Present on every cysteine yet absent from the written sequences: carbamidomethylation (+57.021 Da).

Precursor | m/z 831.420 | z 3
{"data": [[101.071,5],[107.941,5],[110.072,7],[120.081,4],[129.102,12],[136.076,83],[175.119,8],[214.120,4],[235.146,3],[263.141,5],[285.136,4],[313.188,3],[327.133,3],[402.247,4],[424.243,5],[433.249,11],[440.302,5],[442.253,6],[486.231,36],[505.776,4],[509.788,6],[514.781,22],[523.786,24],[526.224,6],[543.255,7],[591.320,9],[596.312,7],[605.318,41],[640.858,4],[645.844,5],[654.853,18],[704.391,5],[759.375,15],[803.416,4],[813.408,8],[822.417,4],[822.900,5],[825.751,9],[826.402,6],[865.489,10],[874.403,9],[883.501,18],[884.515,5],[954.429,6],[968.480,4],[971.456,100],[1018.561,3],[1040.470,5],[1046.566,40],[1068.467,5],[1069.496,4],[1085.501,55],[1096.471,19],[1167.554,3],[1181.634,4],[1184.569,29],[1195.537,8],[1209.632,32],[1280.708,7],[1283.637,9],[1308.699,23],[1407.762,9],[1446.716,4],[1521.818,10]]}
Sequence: ALRVPSGTTYYVVNPDNNENLR
Chance of being right: 0.99
Chemical formula: C108H170N32O36
Theoretical neutral mass: 2491.2455 Da
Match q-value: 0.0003
Measured neutral mass: 2491.238 Da
Termini: one end was not made by the enzyme
Stretches of unproven order: A1-V4, P5-T9, N17-E19, N20-L21
Peak assignments:
  136.076 Y immonium
  175.119 y1
  214.120 int(VN)
  235.146 int(YV-CO)
  263.141 int(YV)
  313.188 int(VVN)
  327.133 int(YY)
  402.247 y3
  433.249 b9-H2O^2
  440.302 b4
  442.253 b9^2
  486.231 y8^2
  514.781 b10-H2O^2
  523.786 b10^2
  543.255 y9^2
  596.312 b11-H2O^2
  605.318 b11^2
  645.844 b12-H2O^2
  654.853 b12^2
  704.391 b13^2
  759.375 y6
  825.751 precursor-NH3^3
  865.489 b9-H2O
  874.403 y7
  883.501 b9
  954.429 y8-NH3
  971.456 y8
  1046.566 b10
  1068.467 y9-NH3
  1085.501 y9
  1181.634 a11
  1184.569 y10
  1209.632 b11
  1280.708 a12
  1283.637 y11
  1308.699 b12
  1407.762 b13
  1521.818 b14

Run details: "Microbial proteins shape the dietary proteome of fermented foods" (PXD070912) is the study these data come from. Conditions of this sample: material: tempeh; extract: SDS lysate, S-Trap tryptic peptides. The peptides come from proteins digested with trypsin. The spectra come from Orbitrap Exploris 480, and fragmentation was by HCD.